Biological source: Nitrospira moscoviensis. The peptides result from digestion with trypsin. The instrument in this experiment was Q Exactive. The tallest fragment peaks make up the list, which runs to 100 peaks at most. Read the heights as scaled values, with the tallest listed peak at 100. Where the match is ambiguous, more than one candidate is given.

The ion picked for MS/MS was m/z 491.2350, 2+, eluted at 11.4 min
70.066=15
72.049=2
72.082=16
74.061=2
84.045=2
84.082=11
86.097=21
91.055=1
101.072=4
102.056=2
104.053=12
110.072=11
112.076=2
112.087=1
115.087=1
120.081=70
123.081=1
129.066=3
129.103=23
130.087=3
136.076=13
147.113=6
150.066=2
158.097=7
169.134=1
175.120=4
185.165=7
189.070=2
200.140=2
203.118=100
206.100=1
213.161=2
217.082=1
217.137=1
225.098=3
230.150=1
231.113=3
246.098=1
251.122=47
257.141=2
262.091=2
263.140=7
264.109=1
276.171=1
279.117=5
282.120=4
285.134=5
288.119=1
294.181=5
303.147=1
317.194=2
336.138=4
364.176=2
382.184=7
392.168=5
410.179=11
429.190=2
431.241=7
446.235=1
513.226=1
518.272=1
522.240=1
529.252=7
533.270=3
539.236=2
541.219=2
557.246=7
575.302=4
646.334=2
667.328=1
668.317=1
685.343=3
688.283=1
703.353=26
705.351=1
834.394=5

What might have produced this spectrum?
FMGAGSHFK (99%)

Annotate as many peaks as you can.
84.082 → immonium K-NH3
104.053 → immonium M
110.072 → immonium H
120.081 → immonium F
129.103 → y1-H2O+
130.087 → y1-NH3+
147.113 → y1+
251.122 → a2+
264.109 → internal GSH-H2O
276.171 → y2-H2O+
279.117 → b2+
282.120 → internal GSH
294.181 → y2+
336.138 → b3+
429.190 → internal GSHF
431.241 → y3+
518.272 → y4+
646.334 → y6+
685.343 → y7-H2O+
688.283 → b7+
703.353 → y7+
834.394 → y8+

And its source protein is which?
Urate oxidase N-terminal domain-containing protein (NITMOv2_4065, A0A0K2GHX6), residues 187 to 195.